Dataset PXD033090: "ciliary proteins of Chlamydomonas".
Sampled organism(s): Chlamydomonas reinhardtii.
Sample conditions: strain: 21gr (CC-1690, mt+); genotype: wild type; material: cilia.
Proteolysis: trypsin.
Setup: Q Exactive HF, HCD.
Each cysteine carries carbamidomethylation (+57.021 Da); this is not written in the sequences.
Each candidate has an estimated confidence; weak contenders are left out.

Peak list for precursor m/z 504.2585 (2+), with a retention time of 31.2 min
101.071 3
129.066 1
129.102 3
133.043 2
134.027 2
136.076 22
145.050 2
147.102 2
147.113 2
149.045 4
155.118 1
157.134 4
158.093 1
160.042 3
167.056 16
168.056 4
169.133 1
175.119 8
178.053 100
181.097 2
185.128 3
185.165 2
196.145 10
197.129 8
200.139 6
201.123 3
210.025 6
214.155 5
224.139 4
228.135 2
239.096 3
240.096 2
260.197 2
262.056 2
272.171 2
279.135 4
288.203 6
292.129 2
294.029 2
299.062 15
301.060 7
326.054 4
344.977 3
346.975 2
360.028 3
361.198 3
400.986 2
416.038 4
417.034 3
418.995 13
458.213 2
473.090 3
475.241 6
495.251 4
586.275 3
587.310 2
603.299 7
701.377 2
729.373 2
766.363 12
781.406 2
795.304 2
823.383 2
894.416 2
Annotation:
* 101.071 = a1
* 136.076 = Y immonium
* 158.093 = y1-17
* 175.119 = y1
* 214.155 = a2
* 224.139 = b2-18
* 361.198 = y2
* 458.213 = y3-17
* 475.241 = y3
* 495.251 = prec-18^2
* 586.275 = y4-17
* 603.299 = y4
* 766.363 = y5
Interpretation: QLYQNWR, probability 0.99
PTMs: none; Mass error: +3.9 ppm; Bonds covered: 5 of 6; From protein: Flagellar associated protein (CHLRE_02g077600v5, A0A2K3E0D7); Species: Chlamydomonas reinhardtii; Observed mass: 1006.502 Da; Residues whose order the peaks leave open: Q1-L2